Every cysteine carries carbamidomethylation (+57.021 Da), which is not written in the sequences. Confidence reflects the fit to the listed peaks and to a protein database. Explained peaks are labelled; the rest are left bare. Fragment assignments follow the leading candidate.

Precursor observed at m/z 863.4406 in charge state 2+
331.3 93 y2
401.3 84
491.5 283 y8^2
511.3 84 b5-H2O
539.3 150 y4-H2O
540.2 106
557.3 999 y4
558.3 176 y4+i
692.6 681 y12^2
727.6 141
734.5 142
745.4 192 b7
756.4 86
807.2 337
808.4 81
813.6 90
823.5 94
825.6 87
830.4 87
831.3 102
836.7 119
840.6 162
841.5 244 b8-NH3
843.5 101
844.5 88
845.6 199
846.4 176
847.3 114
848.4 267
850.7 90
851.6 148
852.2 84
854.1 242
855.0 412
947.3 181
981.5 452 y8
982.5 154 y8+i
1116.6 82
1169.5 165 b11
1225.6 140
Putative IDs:
  NIDSVTDLPVDPERR (fairly high)
Molecular formula: C72H120N22O27
Precursor mass error: -1.6 ppm
Matched intensity: 48%
Cleavages seen: 4 of 14
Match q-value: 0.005
Precursor neutral mass: 1724.867 Da

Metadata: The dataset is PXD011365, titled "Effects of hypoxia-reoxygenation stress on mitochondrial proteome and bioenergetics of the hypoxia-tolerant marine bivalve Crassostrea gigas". organism=Magallana gigas. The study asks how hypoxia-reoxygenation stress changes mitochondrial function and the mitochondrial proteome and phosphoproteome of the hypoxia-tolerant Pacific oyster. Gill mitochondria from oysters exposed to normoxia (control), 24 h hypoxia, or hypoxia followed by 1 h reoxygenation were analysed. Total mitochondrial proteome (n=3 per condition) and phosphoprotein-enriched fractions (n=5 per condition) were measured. Experimental condition: material: gill mitochondria; extract: phosphoprotein-enriched mitochondrial proteins. Protein digestion was performed with trypsin. Fragments were measured at unit resolution, so match them within 0.5 m/z.